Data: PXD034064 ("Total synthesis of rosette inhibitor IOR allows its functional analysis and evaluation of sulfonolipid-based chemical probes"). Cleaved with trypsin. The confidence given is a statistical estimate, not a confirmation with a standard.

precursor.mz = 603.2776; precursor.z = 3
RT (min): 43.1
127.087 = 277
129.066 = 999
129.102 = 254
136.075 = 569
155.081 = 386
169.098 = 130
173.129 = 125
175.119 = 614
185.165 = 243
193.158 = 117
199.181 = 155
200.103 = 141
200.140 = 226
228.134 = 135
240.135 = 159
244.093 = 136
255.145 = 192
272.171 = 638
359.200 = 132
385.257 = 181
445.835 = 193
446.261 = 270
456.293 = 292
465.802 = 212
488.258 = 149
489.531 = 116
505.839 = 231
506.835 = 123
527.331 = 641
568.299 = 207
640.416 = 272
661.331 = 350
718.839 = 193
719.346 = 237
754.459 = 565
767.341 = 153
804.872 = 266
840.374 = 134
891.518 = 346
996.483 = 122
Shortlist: {"GAAGDDGEDEHNIAALPR": 0.99}
PTMs: none; Molecular formula: C73H114N24O30; Calculated mass: 1806.8133 Da; Precursor mass error: -1.3 ppm; Backbone bonds with an ion: 13 of 17; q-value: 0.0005; Observed mass: 1806.811 Da; Residues the ladder does not order: G1-A2, G4-D5, G7-E8, D9-E10
Interpreted peaks: y1 175.119 | y2 272.171 | y3 385.257 | y4 456.293 | y5 527.331 | y6 640.416 | y7 754.459 | y8 891.518 | y8^2 446.261 | y10^2 568.299 | y12^2 661.331 | y13^2 718.839 | y15^2 804.872 | b2 129.066 | b3 200.103 | y2-NH3 255.145 | internal-NI-CO 200.140 | internal-NI 228.134 | internal-AGD 244.093 | y13^2 M+1 719.346